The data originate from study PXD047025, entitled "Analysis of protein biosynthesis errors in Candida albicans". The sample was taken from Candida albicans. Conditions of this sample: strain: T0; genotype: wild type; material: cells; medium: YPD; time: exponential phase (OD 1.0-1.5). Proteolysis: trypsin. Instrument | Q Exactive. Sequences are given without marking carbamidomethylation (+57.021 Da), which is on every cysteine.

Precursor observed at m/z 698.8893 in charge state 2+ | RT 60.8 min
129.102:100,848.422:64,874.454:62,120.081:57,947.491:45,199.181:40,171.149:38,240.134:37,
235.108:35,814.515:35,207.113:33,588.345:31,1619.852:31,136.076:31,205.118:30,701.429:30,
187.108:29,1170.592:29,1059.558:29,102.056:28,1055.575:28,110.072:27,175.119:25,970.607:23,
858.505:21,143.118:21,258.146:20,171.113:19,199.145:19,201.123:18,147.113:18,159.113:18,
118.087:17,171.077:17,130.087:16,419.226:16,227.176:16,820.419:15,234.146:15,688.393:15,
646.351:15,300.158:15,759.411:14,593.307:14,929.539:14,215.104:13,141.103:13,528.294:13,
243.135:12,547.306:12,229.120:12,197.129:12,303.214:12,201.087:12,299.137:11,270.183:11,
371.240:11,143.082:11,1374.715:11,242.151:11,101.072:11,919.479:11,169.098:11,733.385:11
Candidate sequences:
  IIDPAQLIEEQK | fairly confident, 90%
Mods: none
Chemical formula: C62H105N15O21
Calculated monoisotopic mass: 1395.7609 Da
Explained intensity: 23%
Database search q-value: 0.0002
Protein match: Altered inheritance of mitochondria protein 36, mitochondrial (AIM36, Q5ALN1)
Residues: 149-160
Precursor neutral mass: 1395.764 Da
Fragment matches: 129.10 -> y1-H2O, 199.18 -> a2, 1170.59 -> y10, 102.06 -> Imm-E, 1055.58 -> y9, 258.15 -> y2-NH3, 147.11 -> y1, 130.09 -> y1-NH3, 227.18 -> b2, 646.35 -> y5, 759.41 -> y6, 528.29 -> y9++, 101.07 -> Imm-Q